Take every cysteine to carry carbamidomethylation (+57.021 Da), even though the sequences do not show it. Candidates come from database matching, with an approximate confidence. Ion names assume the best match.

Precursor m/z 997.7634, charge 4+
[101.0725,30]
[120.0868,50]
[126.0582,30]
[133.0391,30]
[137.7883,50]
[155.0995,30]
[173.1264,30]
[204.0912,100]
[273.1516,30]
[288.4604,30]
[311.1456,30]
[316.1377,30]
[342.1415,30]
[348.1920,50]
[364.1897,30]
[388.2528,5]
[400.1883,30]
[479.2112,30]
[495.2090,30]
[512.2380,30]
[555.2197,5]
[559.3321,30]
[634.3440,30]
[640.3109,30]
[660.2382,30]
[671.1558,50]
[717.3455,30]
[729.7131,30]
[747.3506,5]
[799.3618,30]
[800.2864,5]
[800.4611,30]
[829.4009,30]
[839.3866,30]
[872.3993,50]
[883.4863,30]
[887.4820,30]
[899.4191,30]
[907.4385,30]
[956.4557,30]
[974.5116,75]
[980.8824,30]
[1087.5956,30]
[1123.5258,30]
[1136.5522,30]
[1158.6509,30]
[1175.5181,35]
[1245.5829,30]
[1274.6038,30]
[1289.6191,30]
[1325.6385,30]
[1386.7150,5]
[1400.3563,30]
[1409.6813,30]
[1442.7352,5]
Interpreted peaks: y3 (388.2528), y5 (559.3321), y8 (800.4611), y9 (887.4820), y10 (974.5116), y11 (1087.5956), y12 (1158.6509), y14 (1386.7150), b3 (348.1920), b7 (747.3506), b13 (1245.5829), b8-NH3 (829.4009), internal-PSGAQA (512.2380), Q immonium (101.0725)
Possible sequences:
1. YIAVGNEVSPSGAQAQFVLPAM[Oxidation]QNINNAISSAGLGNQIK: 90%
Chemical formula: C173H279N49O57S
Calculated mass: 3987.0160 Da
Explained intensity: 24%
Cleavages seen: 11 of 38

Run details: The analysed material came from Vitis vinifera. Experimental condition: material: leaf apoplastic fluid; extract: apoplastic proteins, methanol/ammonium acetate precipitated, in-gel trypsin digest. The peptides come from proteins digested with trypsin. Instrument = TripleTOF 6600.